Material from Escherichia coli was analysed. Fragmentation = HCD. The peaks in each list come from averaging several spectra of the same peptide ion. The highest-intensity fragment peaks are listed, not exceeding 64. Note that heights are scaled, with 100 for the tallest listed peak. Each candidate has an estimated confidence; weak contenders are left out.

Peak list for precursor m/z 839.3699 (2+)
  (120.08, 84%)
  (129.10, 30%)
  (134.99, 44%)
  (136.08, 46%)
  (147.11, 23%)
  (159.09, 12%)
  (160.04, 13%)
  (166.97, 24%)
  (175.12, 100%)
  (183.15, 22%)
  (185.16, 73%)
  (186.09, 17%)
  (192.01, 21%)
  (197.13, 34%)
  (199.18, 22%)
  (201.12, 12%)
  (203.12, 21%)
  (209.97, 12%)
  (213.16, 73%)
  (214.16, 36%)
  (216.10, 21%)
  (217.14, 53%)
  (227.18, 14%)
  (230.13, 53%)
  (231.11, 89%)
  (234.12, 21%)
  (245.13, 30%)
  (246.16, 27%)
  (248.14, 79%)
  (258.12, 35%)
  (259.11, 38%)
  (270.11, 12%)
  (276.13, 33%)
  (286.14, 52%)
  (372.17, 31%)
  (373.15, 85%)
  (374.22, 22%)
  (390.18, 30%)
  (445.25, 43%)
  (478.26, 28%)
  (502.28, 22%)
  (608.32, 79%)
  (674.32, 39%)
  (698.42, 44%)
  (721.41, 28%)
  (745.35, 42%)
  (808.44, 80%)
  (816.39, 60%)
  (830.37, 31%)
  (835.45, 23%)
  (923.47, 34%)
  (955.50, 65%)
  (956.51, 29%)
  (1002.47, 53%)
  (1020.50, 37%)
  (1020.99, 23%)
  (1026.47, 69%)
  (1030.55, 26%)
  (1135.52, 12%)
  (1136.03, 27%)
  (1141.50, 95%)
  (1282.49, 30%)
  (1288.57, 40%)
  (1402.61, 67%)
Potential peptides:
1) QFNFDCDSIYAQAR (very high)
Mods: none
Calculated monoisotopic mass: 1676.7253 Da
Share of listed intensity explained: 46%
Protein: Putative aminohydrolase SsnA (ssnA, Q46812)
Protein positions: 415-428
Stretches of unproven order: Q1-F2
Annotation:
- Imm-F, 120.08
- Imm-Y, 136.08
- y1, 175.12
- int SI, 201.12
- y2, 246.16
- a2, 248.14
- b2-H2O, 258.12
- b2-NH3, 259.11
- b2, 276.13
- b3-H2O, 372.17
- b3-NH3, 373.15
- y3, 374.22
- b3, 390.18
- y4, 445.25
- y5, 608.32
- y6, 721.41
- y7, 808.44
- prec-H2O²⁺, 830.37
- y8, 923.47
- y9, 1026.47
- y10, 1141.50
- y11, 1288.57
- y12, 1402.61